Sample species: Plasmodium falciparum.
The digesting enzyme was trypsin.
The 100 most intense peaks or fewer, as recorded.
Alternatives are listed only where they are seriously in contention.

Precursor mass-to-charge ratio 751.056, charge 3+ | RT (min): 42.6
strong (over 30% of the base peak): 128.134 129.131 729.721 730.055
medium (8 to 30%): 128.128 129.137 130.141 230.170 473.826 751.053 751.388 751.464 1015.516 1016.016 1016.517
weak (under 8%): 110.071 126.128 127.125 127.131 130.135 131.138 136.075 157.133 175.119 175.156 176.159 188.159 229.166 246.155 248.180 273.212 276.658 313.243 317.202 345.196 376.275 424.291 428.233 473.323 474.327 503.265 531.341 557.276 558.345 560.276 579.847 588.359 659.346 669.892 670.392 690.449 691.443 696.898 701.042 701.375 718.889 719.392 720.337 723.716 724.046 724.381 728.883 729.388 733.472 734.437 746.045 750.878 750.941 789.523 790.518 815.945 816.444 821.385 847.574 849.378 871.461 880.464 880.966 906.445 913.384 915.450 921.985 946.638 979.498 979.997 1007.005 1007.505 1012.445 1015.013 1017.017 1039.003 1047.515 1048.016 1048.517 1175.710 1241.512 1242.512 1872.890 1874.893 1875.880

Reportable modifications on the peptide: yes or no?
Yep: a TMT 6/10/11-plex tag on the N-terminus, oxidation on M2, a TMT 6/10/11-plex tag on K11 and a TMT 6/10/11-plex tag on K12.

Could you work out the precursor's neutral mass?
Take the m/z, subtract 1.00728, multiply what remains by 3, and you get 2250.146 Da.

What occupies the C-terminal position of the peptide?
Lysine, symbol K.

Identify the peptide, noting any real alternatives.
[+229.1629]-DM[+15.9949]EYEYNDVNK[+229.1629]K[+229.1629] (confident)

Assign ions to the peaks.
126.13 = reporter, 127.13 = reporter, 127.13 = reporter, 128.13 = reporter, 128.13 = reporter, 129.13 = reporter, 129.14 = reporter, 130.14 = reporter, 130.14 = reporter, 131.14 = reporter, 136.08 = imm(Y), 230.17 = intact tag, 317.20 = a1, 345.20 = b1, 376.28 = y1, 424.29 = y3(2+), 428.23 = b2-CH4SO, 473.83 = y4(2+), 474.33 = y4(2+) 13C, 531.34 = y5(2+), 557.28 = b3-CH4SO, 579.85 = y6-NH3(2+), 588.36 = y6(2+), 669.89 = y7(2+), 670.39 = y7(2+) 13C, 720.34 = b4-CH4SO, 729.72 = precursor-CH4SO(3+), 730.06 = precursor-CH4SO(3+) 13C, 751.05 = precursor(3+), 751.39 = precursor(3+) 13C, 815.95 = y9(2+), 816.44 = y9(2+) 13C, 847.57 = y3, 849.38 = b5-CH4SO, 871.46 = y10-H2O(2+), 880.46 = y10(2+), 880.97 = y10(2+) 13C, 913.38 = b5, 946.64 = y4, 1012.45 = b6-CH4SO, 1175.71 = y6, 1241.51 = b8-CH4SO, 1242.51 = b8-CH4SO 13C

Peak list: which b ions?
b1 and b5.

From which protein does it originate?
Uncharacterized protein (PF3D7_1308400, C0H5A6), residues 2092 to 2103.

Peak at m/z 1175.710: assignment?
That peak, m/z 1175.710, is y6: the last 6 residues (NDVNKK), charge 1+.

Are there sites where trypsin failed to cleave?
1 missed: after K11.